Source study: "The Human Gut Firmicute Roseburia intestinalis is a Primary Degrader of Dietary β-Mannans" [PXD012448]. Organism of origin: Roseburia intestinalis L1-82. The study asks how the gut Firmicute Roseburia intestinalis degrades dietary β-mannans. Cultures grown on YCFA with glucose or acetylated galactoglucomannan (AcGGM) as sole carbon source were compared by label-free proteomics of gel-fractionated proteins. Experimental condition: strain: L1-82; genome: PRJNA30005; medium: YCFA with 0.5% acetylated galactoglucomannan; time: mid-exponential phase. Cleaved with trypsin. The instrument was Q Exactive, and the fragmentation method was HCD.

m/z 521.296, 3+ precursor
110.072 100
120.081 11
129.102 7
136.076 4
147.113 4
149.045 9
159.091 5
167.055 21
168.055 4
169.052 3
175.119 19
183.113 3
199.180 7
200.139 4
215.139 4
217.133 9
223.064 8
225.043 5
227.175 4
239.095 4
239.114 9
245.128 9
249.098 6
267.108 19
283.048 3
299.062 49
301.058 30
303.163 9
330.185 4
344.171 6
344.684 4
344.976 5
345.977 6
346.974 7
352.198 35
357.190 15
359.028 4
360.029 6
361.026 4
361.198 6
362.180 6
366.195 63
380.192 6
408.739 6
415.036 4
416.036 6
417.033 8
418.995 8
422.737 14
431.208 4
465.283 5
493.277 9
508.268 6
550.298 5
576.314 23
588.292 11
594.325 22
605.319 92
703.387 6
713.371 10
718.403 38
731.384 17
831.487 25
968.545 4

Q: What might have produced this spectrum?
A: HELLTHIIPFWR (confidence 0.99)

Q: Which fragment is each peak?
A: 110.072 [Imm-H]; 605.319 [y4]; 366.195 [b6++]; 718.403 [y5]; 352.198 [a3]; 831.487 [y6]; 576.314 [b5-H2O]; 594.325 [b5]; 267.108 [b2]; 175.119 [y1]; 731.384 [b6]; 357.190 [b6-H2O++]; 422.737 [b7++]; 120.081 [Imm-F]; 588.292 [y4-NH3]; 713.371 [b6-H2O]; 217.133 [int(PF-CO)]; 493.277 [b4]; 245.128 [int(PF)]; 303.163 [y4++]; 239.114 [a2]; 199.180 [int(LL-CO)]; 362.180 [b3-H2O]; 380.192 [b3]; 249.098 [b2-H2O]; 703.387 [a6]; 344.171 [y2-NH3]; 361.198 [y2]; 508.268 [y3]; 159.091 [Imm-W]; 465.283 [a4]; 215.139 [int(LT)]; 968.545 [y7]; 431.208 [int(PFW)]; 227.175 [int(LL)]

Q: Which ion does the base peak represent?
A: The peak at m/z 110.072 belongs to Imm-H, i.e. the immonium ion of histidine.

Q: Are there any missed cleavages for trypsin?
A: The peptide contains none.

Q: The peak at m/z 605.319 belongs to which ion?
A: m/z 605.319 represents y4, namely the last 4 residues (PFWR), charge 1+.